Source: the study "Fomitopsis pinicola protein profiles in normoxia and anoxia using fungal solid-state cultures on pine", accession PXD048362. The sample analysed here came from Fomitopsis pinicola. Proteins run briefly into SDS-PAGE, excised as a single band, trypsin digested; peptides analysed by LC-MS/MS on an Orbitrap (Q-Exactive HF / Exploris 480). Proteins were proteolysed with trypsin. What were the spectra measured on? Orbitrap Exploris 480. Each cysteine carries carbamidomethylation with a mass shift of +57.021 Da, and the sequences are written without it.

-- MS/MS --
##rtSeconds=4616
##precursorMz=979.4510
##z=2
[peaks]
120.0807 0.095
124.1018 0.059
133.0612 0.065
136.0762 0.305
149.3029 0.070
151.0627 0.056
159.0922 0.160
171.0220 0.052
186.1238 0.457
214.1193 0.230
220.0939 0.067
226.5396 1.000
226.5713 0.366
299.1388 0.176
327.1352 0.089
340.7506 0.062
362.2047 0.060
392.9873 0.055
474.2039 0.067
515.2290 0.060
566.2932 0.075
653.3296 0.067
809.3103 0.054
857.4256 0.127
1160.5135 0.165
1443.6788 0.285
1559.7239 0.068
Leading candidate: NVWDPSVTSDGFSGFSQK
ID confidence: 0.90
PTMs: none
Explained intensity: 41%
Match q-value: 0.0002
Protein: Glycoside hydrolase family 92 protein (FOMPIDRAFT_131733, S8G2M2)
Location: 561-578
Precursor neutral mass: 1956.887 Da
Fragment assignments:
186.12	a2
1443.68	y14
214.12	b2
1160.51	y11
159.09	W immonium
857.43	y8
120.08	F immonium
566.29	y5
653.33	y6
515.23	b4
362.20	y3